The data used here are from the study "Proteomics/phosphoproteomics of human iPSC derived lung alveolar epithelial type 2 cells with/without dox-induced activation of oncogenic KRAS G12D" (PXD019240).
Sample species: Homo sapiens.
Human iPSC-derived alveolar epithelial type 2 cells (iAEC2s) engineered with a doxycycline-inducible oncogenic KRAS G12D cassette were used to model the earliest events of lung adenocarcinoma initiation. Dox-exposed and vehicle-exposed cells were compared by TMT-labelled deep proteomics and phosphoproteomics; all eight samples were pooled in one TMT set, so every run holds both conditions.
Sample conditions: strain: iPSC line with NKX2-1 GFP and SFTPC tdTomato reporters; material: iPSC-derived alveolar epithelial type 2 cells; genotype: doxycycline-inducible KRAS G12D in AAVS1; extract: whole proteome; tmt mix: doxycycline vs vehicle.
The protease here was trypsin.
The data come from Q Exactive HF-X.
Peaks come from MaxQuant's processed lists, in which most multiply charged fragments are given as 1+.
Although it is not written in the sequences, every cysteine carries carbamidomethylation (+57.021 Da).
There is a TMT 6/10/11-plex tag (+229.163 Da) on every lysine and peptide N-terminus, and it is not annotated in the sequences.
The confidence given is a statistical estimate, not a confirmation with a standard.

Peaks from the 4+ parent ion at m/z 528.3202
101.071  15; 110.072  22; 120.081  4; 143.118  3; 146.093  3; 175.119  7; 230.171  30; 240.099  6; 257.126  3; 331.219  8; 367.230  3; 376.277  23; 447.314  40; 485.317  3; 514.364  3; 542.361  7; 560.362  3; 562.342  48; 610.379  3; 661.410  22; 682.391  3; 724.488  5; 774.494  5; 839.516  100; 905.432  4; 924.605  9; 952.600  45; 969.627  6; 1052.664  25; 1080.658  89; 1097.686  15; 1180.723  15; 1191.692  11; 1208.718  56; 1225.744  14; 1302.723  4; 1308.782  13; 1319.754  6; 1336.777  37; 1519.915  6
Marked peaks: 376.277 y(1) +K, 447.314 y(2) +A, 562.342 y(3) +D, 661.410 y(4) +V, 774.494 y(5) +L, 367.230 b(1) +H, 724.488 b(2) +K, 839.516 b(3) +D, 952.600 b(4) +L, 1080.658 b(5) +Q, 1208.718 b(6) +Q, 1336.777 b(7) +Q, 1191.692 b(6)-17, 1319.754 b(7)-17, 924.605 a(4), 1052.664 a(5), 1180.723 a(6), 1308.782 a(7), 257.126 QQ internal, 101.071 Q immonium, 110.072 H immonium, 230.171 whole tag
Peptide: HKDLQQQLVDAK - 99%
Modifications: only the fixed ones | Formula: C85[13C]12H163N22[15N]3O26 | Monoisotopic mass: 2109.2515 Da | Precursor mass error: +0.1 ppm | Matched intensity: 86% | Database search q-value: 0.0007 | Protein: Alpha-taxilin (TXLNA, P40222) | Protein positions: 329-340 | Neutral mass: 2109.252 Da | Residues the ladder does not order: none